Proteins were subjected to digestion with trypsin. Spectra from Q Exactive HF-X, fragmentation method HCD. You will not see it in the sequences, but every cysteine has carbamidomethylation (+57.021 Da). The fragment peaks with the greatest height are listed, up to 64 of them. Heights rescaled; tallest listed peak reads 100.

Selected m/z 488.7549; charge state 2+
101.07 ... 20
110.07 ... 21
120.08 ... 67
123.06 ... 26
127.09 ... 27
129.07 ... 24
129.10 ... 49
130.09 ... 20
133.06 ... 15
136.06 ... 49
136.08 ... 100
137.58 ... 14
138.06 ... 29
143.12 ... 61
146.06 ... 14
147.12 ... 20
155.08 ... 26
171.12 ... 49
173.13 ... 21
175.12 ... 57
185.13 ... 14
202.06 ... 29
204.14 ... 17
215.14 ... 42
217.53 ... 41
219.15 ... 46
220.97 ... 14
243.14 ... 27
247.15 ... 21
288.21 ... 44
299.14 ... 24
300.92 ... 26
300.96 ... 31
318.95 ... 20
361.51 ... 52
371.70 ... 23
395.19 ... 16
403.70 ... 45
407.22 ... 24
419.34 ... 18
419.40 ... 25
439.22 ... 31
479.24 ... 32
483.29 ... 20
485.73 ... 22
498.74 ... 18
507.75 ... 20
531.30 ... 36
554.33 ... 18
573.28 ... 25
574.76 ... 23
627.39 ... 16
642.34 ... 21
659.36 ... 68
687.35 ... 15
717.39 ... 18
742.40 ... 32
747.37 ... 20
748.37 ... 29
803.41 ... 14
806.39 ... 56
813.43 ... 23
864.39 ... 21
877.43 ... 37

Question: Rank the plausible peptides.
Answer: VAM(+15.99)QNELR (prob. 0.99)

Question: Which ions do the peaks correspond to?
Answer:
* 175.12 = y1+
* 288.21 = y2+
* 531.30 = y4+
* 659.36 = y5+
* 806.39 = y6+
* 403.70 = y6++
* 877.43 = y7+
* 439.22 = y7++
* 171.12 = b2+
* 742.40 = y6-CH4SO+
* 371.70 = y6-CH4SO++
* 395.19 = y6-NH3++
* 813.43 = y7-CH4SO+
* 407.22 = y7-CH4SO++
* 143.12 = a2+
* 101.07 = imm. Q

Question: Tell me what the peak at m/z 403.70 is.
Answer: m/z 403.70 is y6++: the last 6 residues (MQNELR), charge 2+.

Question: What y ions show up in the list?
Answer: y1, y2, y4, y5, y6 and y7.

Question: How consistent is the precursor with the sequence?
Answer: Against the calculated m/z of 488.7477, the error is +14.8 ppm.